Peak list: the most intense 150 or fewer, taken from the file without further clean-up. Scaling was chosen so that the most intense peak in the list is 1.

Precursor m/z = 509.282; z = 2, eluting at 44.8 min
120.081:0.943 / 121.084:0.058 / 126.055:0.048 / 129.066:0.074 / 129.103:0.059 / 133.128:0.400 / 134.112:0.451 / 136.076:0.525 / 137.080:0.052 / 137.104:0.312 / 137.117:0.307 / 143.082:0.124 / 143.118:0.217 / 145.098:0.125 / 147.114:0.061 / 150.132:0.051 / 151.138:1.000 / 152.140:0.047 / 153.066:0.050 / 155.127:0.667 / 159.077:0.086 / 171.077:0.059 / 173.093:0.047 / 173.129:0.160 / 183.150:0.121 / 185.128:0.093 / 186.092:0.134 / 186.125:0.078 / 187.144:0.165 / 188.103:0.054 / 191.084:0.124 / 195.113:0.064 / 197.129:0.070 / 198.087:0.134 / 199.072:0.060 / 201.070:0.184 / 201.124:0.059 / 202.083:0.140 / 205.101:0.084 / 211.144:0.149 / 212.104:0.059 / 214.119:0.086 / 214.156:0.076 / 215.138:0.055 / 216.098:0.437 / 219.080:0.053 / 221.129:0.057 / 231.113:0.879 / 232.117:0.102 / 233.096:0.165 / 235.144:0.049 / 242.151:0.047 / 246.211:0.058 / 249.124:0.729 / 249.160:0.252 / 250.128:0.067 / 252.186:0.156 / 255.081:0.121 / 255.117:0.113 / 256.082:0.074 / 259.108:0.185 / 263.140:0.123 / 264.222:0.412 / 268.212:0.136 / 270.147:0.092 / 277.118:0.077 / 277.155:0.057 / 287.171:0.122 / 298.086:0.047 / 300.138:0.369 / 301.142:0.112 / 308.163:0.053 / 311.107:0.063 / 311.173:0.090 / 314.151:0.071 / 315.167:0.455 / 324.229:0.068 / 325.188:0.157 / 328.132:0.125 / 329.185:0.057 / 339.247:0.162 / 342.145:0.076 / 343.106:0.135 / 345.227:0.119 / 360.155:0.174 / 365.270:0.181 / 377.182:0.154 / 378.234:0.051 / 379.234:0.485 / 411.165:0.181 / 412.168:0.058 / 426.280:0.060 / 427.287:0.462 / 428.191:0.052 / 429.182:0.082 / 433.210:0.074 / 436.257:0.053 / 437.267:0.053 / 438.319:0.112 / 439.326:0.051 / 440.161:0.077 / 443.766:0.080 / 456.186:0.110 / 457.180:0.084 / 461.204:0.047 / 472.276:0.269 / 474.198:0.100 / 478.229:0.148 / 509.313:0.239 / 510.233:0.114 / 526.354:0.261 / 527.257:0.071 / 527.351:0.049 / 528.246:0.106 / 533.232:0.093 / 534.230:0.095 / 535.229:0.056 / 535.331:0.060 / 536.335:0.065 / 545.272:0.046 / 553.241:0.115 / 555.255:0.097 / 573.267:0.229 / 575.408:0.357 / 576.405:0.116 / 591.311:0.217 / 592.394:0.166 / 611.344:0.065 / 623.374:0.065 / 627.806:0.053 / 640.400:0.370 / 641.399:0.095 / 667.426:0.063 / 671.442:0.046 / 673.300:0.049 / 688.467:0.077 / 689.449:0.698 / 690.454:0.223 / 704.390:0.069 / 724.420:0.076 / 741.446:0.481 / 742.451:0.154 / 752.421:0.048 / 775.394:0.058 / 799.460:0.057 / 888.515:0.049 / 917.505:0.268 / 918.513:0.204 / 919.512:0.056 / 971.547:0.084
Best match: EFTNVYIK(+4) 0.99
Mods: a SILAC label on K8; Formula: C48H68[2H]4N10O14; Calculated mass: 1016.5481 Da; Explained intensity: 35%; Bond coverage: 7 of 7
Annotation: 151.138 -> y1, 264.222 -> y2, 427.287 -> y3, 526.354 -> y4, 640.400 -> y5, 741.446 -> y6, 888.515 -> y7, 277.118 -> b2, 133.128 -> y1-H2O, 134.112 -> y1-NH3, 246.211 -> y2-H2O, 623.374 -> y5-NH3, 724.420 -> y6-NH3, 259.108 -> b2-H2O, 360.155 -> b3-H2O, 474.198 -> b4-H2O, 573.267 -> b5-H2O, 249.124 -> a2, 315.167 -> TNV internal, 377.182 -> NVY internal, 478.229 -> TNVY internal, 120.081 -> immonium F, 136.076 -> immonium Y, 121.084 -> immonium F isotope, 137.080 -> immonium Y isotope, 152.140 -> y1 isotope, 250.128 -> a2 isotope, 641.399 -> y5 isotope, 742.451 -> y6 isotope

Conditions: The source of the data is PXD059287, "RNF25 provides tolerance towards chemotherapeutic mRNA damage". In terms of species, the sample is from Homo sapiens. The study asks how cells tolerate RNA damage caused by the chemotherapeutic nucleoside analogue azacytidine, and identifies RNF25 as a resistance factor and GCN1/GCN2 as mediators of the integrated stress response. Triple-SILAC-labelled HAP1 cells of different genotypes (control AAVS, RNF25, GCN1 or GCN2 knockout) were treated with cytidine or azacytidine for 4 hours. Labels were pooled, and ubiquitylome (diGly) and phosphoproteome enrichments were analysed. Experimental condition: strain: HAP1; material: cells; dose: 5 µM; time: 4 hours; extract: diGly (ubiquitin remnant) peptide enrichment. Digestion of the proteins employed trypsin. Fragmentation by HCD; spectra measured on Q Exactive Plus.